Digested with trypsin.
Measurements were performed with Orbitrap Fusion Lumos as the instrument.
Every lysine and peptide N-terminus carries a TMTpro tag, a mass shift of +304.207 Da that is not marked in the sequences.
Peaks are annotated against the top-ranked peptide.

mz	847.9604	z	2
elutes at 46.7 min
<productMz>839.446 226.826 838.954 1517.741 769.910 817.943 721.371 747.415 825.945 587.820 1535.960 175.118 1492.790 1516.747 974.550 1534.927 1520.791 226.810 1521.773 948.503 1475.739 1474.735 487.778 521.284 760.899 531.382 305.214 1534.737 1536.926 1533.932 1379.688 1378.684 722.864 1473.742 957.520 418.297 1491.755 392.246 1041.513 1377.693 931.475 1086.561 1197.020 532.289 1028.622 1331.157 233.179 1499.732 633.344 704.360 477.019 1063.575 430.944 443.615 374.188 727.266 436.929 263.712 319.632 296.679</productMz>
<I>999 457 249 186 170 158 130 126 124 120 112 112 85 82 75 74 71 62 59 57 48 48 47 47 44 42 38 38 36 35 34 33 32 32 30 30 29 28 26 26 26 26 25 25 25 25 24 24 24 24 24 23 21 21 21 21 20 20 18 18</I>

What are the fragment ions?
175.118 (y1) | 747.415 (y6) | 974.550 (y8) | 487.778 (y8^2) | 587.820 (y10^2) | 392.246 (b1) | 521.284 (b2) | 721.371 (b4) | 948.503 (b6) | 704.360 (b10^2) | 1520.791 (b11) | 760.899 (b11^2) | 532.289 (y4-17) | 957.520 (y8-17) | 1086.561 (y9-17) | 931.475 (b6-17) | 838.954 (p-18^2) | 839.446 (p-17^2) | 305.214 (cleaved tag)

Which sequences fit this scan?
  SEAEARPTNFIR (98%)

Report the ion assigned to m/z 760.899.
The peak at m/z 760.899 is assigned to b11^2, which represents the first 11 residues (SEAEARPTNFI), charge 2+.